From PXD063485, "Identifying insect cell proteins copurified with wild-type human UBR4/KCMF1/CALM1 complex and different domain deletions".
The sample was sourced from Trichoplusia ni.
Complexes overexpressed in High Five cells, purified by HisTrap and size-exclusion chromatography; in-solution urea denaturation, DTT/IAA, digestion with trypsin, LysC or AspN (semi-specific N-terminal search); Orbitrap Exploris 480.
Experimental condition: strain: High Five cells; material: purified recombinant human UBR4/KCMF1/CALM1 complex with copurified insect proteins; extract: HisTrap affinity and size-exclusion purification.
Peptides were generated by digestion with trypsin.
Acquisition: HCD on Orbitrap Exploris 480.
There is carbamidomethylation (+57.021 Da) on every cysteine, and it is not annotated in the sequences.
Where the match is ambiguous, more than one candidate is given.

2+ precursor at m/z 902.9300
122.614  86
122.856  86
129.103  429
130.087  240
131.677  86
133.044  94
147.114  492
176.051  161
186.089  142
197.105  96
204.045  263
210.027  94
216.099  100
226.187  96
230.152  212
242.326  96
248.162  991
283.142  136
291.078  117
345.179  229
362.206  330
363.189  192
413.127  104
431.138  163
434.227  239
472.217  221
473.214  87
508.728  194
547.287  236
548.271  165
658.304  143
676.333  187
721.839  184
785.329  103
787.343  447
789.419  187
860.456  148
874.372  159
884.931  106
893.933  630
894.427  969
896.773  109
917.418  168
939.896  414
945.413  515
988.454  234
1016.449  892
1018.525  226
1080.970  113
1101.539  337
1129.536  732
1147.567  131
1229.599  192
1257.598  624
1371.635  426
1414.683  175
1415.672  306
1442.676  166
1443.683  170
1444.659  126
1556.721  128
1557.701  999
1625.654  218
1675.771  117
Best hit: GREEWESAALQNANTK with an M+1 precursor
Estimated confidence: good
Modified residues: none; Molecular formula: C75H118N24O28; Calculated monoisotopic mass: 1802.8547 Da; Share of listed intensity explained: 67%; Cleavages seen: 12 of 15
Marked peaks: 147.114 [y1], 248.162 [y2], 362.206 [y3], 547.287 [y5], 472.217 [b4], 658.304 [b5], 787.343 [b6], 874.372 [b7], 945.413 [b8], 473.214 [b8++], 1016.449 [b9], 508.728 [b9++], 1129.536 [b10], 1257.598 [b11], 1371.635 [b12], 1442.676 [b13], 721.839 [b13++], 1556.721 [b14], 129.103 [y1-H2O], 130.087 [y1-NH3], 230.152 [y2-H2O], 345.179 [y3-NH3], 197.105 [b2-NH3], 917.418 [a8], 988.454 [a9], 1101.539 [a10], 1229.599 [a11], 1414.683 [a13], 893.933 [precursor-NH3++], 186.089 [int(NA)], 216.099 [int(NT)], 894.427 [precursor-NH3++ iso1], 1443.683 [b13 iso1]